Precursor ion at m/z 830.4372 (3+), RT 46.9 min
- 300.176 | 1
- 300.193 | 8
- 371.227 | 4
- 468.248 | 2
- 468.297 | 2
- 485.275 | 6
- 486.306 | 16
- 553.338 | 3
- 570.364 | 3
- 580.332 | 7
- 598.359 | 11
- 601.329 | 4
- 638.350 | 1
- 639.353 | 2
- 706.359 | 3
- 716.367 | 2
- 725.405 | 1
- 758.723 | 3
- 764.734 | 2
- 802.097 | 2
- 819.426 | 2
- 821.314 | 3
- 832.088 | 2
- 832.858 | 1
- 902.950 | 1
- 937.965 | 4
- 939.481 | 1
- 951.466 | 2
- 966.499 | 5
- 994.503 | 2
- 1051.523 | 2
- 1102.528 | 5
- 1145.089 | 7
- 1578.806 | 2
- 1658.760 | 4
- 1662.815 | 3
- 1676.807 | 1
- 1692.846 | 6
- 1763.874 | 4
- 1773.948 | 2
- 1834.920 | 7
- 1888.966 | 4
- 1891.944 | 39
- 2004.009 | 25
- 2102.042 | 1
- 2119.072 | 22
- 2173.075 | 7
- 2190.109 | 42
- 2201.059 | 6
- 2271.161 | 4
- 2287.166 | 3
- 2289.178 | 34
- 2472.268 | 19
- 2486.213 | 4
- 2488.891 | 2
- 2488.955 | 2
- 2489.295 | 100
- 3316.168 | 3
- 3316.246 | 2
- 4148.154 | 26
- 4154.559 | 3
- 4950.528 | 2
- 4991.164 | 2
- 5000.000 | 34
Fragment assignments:
y4 486.306
y5 601.329
y6 716.367
y8 966.499
y13 1578.806
y14 1692.846
y15 1763.874
y16 1834.920
y17 1891.944
y19 2119.072
y20 2190.109
y21 2289.178
y21(2+) 1145.089
b3 300.193
b4 371.227
b5 485.275
b6 598.359
b17 1773.948
b18 1888.966
b19 2004.009
y4-18 468.297
y17-17(2+) 937.965
y18-17(2+) 994.503
y19-17 2102.042
y19-17(2+) 1051.523
y20-17 2173.075
y21-18 2271.161
b5-17 468.248
b7-17 638.350
a6 570.364
precursor 2489.295
Putative peptide: SLVANLGAANHFTVQHLDDPKNK (very high, 99%)
Elemental formula: C109H173N33O34 | Share of listed intensity explained: 71% | Backbone bonds with an ion: 13 of 22 | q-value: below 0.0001 | Protein match: Adenosine kinase (B5AH84) | Residues whose order the peaks leave open: S1-L2, H11-Q15, H16-L17, P20-K23

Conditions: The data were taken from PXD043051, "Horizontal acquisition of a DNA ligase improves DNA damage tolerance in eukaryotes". Material from Adineta vaga was analysed. Experimental condition: material: whole animal soluble protein extract. The proteins had been digested by trypsin. Instrument used: timsTOF Pro.